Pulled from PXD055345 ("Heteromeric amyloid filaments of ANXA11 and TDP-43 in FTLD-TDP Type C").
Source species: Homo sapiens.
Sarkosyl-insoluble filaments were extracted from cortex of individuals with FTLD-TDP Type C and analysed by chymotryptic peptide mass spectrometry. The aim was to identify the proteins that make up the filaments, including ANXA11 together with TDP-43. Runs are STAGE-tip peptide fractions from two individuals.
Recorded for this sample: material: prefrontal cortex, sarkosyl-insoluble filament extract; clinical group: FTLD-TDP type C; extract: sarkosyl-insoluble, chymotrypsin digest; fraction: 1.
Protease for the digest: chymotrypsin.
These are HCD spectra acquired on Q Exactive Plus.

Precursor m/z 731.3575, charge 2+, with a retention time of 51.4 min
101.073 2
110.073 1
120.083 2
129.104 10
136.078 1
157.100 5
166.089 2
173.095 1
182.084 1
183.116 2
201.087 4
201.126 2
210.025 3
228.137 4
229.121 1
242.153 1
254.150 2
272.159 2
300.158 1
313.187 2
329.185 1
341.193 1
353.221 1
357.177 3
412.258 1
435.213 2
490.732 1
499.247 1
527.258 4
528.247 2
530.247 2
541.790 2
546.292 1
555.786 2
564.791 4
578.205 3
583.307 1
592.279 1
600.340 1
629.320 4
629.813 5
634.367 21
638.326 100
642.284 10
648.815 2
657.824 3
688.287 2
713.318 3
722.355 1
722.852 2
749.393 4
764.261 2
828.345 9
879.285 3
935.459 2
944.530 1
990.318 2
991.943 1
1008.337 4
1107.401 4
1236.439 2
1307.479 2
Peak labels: y1 (166.089), y5 (634.367), y6 (749.393), y8 (935.459), y9²⁺ (546.292), y11²⁺ (638.326), b5 (527.258), b7 (713.318), b8 (828.345), b10²⁺ (528.247), b11²⁺ (592.279), b12²⁺ (648.815), y11-H2O²⁺ (629.320), y11-NH3²⁺ (629.813), parent-H2O²⁺ (722.355), parent-NH3²⁺ (722.852), int. PSR (341.193), int. PSRADD (642.284), immonium F (120.083)
Top hit: ADPSRADDARQLF (99%)
Molecular formula: C61H96N20O22 | Mass error: -0.2 ppm | Intensity explained: 64% | Bonds covered: 8 of 12 | Neutral mass: 1460.700 Da | Order not fixed by the main ion series: A1-D2, P3-S4, A6-D7, A9-R10